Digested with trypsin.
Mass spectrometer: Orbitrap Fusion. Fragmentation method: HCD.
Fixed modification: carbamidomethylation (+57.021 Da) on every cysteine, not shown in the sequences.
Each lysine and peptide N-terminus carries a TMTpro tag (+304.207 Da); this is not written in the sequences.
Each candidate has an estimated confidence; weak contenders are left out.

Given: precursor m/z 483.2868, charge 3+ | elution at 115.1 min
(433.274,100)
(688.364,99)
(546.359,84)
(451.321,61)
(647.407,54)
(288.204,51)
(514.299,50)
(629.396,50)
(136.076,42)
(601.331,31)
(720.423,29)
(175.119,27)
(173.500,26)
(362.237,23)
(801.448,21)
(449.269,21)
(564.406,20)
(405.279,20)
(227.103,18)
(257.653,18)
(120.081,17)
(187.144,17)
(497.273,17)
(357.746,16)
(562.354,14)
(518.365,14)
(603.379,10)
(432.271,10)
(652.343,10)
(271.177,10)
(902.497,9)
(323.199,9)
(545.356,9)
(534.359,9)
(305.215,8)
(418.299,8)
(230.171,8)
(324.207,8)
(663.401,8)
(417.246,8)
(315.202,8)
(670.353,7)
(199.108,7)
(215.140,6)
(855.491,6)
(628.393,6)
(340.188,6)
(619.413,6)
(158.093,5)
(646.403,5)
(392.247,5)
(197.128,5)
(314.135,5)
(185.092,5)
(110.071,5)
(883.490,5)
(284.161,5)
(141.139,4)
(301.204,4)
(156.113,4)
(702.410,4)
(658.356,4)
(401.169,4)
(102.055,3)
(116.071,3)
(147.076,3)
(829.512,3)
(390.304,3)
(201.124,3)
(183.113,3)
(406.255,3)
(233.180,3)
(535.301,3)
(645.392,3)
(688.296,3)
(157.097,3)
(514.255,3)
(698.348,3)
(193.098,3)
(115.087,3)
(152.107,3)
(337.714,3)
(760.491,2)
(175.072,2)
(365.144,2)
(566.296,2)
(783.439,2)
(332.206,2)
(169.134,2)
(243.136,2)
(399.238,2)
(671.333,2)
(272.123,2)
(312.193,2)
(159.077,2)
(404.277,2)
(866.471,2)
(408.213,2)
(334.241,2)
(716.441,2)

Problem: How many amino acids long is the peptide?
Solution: The peptide has 11 residues.

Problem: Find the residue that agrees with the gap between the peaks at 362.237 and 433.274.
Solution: The gap is 71.037, which matches alanine (A), residue mass 71.037.

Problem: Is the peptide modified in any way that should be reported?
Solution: No, nothing to report.

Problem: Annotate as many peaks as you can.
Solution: 175.119 y1, 288.204 y2, 417.246 y3, 514.299 y4, 257.653 y4²⁺, 601.331 y5, 688.364 y6, 801.448 y7, 902.497 y8, 362.237 b1, 433.274 b2, 546.359 b3, 647.407 b4, 760.491 b5, 158.093 y1-NH3, 271.177 y2-NH3, 399.238 y3-H2O, 497.273 y4-NH3, 670.353 y6-H2O, 671.333 y6-NH3, 783.439 y7-H2O, 535.301 y10-NH3²⁺, 629.396 b4-H2O, 829.512 b6-H2O, 334.241 a1, 405.279 a2, 518.365 a3, 619.413 a4, 147.076 int. SS-CO, 157.097 int. SP-CO, 175.072 int. SS, 183.113 int. LS-H2O, 185.092 int. SP, 187.144 int. LT-CO, 197.128 int. LT-H2O, 199.108 int. PE-CO, 201.124 int. LS, 215.140 int. LT, 227.103 int. PE, 243.136 int. EI, 272.123 int. SSP, 314.135 int. SPE, 340.188 int. PEI, 401.169 int. SSPE, 102.055 immonium E, 305.215 whole tag

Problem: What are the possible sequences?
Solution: GALTLSSPEIR
ID confidence: 0.99